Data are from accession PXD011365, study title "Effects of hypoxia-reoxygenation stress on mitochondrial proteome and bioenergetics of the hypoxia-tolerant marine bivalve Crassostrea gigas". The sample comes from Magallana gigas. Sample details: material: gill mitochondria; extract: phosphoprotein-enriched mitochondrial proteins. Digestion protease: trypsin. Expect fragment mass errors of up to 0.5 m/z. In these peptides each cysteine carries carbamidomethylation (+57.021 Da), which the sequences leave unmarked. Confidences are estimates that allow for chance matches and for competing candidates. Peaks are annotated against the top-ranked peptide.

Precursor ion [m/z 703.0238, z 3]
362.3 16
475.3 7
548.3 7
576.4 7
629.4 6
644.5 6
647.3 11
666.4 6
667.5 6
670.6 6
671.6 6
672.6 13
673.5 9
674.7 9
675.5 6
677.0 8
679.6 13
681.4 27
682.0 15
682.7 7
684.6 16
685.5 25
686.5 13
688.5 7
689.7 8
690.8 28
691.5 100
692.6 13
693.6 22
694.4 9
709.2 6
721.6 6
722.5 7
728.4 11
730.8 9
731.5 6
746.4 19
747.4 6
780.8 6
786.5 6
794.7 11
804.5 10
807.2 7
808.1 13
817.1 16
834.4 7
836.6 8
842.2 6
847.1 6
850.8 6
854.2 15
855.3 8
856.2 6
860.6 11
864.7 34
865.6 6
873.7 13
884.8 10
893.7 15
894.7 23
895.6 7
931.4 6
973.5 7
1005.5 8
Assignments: 362.3 y(3), 475.3 y(4), 576.4 y(5), 691.5 y(6), 804.5 y(7), 1005.5 y(9), 681.4 y(12)++, 780.8 y(14)++, 893.7 y(16)++, 548.3 b(5), 647.3 b(6), 746.4 b(7), 860.6 b(8), 973.5 b(9), 817.1 b(15)++, 873.7 b(16)++, 629.4 b(6)-H2O, 728.4 b(7)-H2O, 808.1 b(15)-H2O++, 864.7 b(16)-H2O++, 692.6 y(6) iso1, 747.4 b(7) iso1
Match: YGTPEVVNLESNIDTLSQK - confident, 99%
Bonds covered: 12 of 18
Observed mass: 2106.050 Da
Residues whose order the peaks leave open: Y1-T3, P4-E5, S11-N12, S17-K19